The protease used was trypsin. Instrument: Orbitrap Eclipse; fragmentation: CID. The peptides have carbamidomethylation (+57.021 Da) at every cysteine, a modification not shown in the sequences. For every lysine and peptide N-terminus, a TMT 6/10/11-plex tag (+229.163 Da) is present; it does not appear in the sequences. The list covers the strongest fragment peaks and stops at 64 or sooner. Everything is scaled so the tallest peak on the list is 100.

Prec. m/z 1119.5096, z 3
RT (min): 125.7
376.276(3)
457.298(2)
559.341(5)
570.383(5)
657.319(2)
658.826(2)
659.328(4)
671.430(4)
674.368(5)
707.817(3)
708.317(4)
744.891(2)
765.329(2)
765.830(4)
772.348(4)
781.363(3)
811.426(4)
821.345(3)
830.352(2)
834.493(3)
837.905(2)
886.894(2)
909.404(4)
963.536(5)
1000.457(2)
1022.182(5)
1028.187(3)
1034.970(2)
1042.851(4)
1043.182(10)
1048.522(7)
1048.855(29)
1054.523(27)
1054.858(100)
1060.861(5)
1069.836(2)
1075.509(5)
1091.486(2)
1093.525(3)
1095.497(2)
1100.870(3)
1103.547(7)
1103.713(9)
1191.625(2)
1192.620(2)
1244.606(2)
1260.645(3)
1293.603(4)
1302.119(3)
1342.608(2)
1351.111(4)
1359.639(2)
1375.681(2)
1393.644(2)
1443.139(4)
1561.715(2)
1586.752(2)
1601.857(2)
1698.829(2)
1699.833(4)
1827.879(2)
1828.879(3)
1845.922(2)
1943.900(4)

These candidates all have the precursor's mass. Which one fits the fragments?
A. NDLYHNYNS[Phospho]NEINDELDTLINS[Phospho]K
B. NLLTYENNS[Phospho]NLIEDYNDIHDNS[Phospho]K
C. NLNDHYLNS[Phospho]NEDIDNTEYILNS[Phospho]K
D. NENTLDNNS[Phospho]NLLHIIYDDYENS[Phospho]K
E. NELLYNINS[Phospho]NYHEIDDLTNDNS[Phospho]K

B fits best.

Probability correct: 0.99
Labelled peaks:
mz,ion
559.341,y3-H3PO4
963.536,b6
570.383,b3
674.368,y4-H3PO4
1699.833,b12 13C
708.317,y9++ 13C
772.348,y4
811.426,y5-H3PO4
909.404,y5
765.830,y10++ 13C
671.430,b4
376.276,y1
1260.645,b9-H3PO4
707.817,y9++
1828.879,b13 13C
834.493,b5
657.319,y3
1192.620,b8 13C
765.329,y10++
1698.829,b12
658.826,y9-H3PO4++
1091.486,y16-H3PO4++
1191.625,b8
457.298,b2
1827.879,b13